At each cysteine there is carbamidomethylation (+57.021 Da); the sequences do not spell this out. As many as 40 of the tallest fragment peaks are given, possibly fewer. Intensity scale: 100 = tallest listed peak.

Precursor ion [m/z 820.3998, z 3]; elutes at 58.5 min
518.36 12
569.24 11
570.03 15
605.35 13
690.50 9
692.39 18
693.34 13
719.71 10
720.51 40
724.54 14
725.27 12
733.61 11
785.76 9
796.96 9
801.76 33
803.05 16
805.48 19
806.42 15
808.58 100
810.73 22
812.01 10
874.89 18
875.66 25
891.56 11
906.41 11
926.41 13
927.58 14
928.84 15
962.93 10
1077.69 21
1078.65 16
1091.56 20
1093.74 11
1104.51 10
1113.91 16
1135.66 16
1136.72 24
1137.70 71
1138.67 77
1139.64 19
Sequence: MSGDLSSNVTVSVTSSTISSNVASK isolated at M+1 (prob. 70%); or MSGDLSSN[+0.9840]VTVSVTSSTISSNVASK (prob. 10%)
Either deamidation, or the instrument picked a heavier isotope.
Species: Homo sapiens
Fragment assignments for the leading candidate: 1077.69 = b22++, 1091.56 = b11, 805.48 = y8, 692.39 = y7, 724.54 = b15-H2O++, 927.58 = b19++, 605.35 = y6, 518.36 = y5, 906.41 = y9, 733.61 = b15++

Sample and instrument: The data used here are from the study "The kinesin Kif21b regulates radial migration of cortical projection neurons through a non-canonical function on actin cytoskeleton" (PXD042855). Sample organism: Mus musculus. Conditions of this sample: material: brain cortex; time: embryonic day 18. Protease used: trypsin. The mass spectrometer used was Orbitrap Exploris 480, with CID as the fragmentation method. Fragment m/z values are accurate only to about 0.5.